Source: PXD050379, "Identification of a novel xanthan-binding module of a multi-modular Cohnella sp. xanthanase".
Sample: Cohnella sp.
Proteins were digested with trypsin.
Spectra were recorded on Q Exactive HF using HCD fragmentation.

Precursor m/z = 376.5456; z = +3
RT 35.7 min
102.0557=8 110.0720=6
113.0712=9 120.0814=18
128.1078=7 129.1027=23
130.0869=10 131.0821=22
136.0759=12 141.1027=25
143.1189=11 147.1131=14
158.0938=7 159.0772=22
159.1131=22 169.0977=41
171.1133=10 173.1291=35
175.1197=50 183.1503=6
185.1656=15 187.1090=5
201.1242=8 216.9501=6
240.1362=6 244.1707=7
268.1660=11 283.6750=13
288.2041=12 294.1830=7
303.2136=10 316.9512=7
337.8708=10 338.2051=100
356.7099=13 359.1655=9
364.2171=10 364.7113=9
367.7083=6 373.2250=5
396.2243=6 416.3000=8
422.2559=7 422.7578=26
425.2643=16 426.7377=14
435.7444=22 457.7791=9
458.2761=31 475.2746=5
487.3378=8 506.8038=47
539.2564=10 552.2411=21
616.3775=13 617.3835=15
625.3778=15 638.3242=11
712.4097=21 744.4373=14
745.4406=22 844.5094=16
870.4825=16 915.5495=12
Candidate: ASVGTSSLHLR (99%)
Modifications: none; Molecular formula: C47H82N16O16; Calculated mass: 1126.6095 Da; Precursor error: +4.9 ppm; Share of listed intensity explained: 24%; Backbone bonds with an ion: 7 of 10; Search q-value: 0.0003; Order not shown by the fragments: A1-S2, G4-T5, S7-L8
Annotation:
- y_1 +R, 175.1197
- y_2 +L, 288.2041
- y_3 +H, 425.2643
- y_5 +SL, 625.3778
- y_6 +S, 712.4097
- y_6^2, 356.7099
- y_8 +GT, 870.4825
- y_8^2, 435.7444
- b_2 +AS, 159.0772
- y_1-17, 158.0938
- y_8-18^2, 426.7377
- b_3-18, 240.1362
- a_2, 131.0821
- imm H, 110.0720